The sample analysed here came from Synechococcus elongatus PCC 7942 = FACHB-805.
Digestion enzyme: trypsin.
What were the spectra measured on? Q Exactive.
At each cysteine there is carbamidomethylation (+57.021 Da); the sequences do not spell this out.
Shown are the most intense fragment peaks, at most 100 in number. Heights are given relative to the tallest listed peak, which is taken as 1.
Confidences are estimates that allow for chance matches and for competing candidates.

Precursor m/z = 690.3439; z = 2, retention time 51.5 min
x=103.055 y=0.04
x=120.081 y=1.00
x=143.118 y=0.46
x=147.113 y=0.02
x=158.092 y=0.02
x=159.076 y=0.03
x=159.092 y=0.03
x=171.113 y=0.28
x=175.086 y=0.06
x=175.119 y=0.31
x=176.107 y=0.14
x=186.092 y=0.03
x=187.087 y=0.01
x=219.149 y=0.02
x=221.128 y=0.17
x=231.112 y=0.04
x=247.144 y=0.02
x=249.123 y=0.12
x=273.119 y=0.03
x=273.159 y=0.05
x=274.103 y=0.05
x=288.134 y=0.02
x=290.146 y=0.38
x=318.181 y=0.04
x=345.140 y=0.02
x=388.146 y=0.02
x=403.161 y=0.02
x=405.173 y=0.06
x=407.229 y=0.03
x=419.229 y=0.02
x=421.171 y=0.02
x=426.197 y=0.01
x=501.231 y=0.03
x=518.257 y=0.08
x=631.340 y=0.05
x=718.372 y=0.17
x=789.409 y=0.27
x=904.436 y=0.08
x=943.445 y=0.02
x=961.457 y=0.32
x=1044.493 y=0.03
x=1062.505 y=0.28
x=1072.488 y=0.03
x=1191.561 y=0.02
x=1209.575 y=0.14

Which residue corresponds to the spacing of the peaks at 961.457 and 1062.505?
Observed 101.048, residue mass 101.048, matched to threonine (T).

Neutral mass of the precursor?
1378.673 Da, found by subtracting 1.00728 from the m/z and multiplying the difference by 2.

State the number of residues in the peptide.
Peptide length = 13 residues.

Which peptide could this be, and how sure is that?
AVFTGDASILDDR
Probability correct: 99%

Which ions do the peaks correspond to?
120.08 imm(F) | 143.12 a2 | 158.09 y1-NH3 | 159.08 internal-TG | 171.11 b2 | 175.12 y1 | 219.15 internal-VF-CO | 221.13 internal-FT-CO | 231.11 internal-FT-H2O | 247.14 internal-VF | 249.12 internal-FT | 273.12 y2-NH3 | 274.10 internal-TGD | 290.15 y2 | 318.18 b3 | 345.14 internal-TGDA | 388.15 y3-NH3 | 405.17 y3 | 419.23 b4 | 421.17 internal-FTGD | 501.23 y4-NH3 | 518.26 y4 | 631.34 y5 | 718.37 y6 | 789.41 y7 | 904.44 y8 | 943.45 y9-H2O | 961.46 y9 | 1044.49 y10-H2O | 1062.51 y10 | 1191.56 y11-H2O | 1209.58 y11

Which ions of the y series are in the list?
y1, y2, y3, y4, y5, y6, y7, y8, y9, y10 and y11.

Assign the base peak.
What appears at m/z 120.081 is imm(F), namely the immonium ion of phenylalanine.

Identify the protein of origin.
C-phycocyanin beta subunit (cpcB1, P06539), residues 97 to 109; number of other genes with the same peptide: 1.

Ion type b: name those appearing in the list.
b2, b3 and b4.